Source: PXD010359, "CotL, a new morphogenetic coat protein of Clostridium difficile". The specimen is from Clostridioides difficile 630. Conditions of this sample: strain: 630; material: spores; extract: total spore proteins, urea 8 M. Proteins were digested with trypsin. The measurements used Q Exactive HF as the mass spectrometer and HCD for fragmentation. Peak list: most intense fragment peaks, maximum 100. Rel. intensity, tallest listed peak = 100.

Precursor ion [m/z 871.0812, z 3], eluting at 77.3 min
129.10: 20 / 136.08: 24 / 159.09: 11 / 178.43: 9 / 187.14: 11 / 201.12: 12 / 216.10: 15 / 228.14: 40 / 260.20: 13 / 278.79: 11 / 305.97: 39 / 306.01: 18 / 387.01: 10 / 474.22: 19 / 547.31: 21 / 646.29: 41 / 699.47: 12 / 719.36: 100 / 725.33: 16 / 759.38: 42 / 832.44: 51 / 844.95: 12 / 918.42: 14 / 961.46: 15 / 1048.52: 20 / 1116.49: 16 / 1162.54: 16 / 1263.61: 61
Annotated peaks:
260.20  y2
547.31  y5
719.36  y7
832.44  y8
1048.52  y10
1162.54  y11
1263.61  y12
646.29  b6
759.38  b7
129.10  y1-H2O
918.42  y18-NH3++
216.10  int(TN)
Putative IDs:
1. IGSDC[+57.0215]IIGMNSSITNSEIGDGTEIK - fairly high
Elemental formula: C106H179N29O43S2
Monoisotopic mass: 2610.2153 Da
Precursor mass error: +2.5 ppm
Matched intensity: 60%
Bonds covered: 9 of 24
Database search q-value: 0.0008
Protein: Bifunctional protein GlmU (glmU, Q181B4)
Protein's organism: Clostridioides difficile
Neutral mass: 2610.222 Da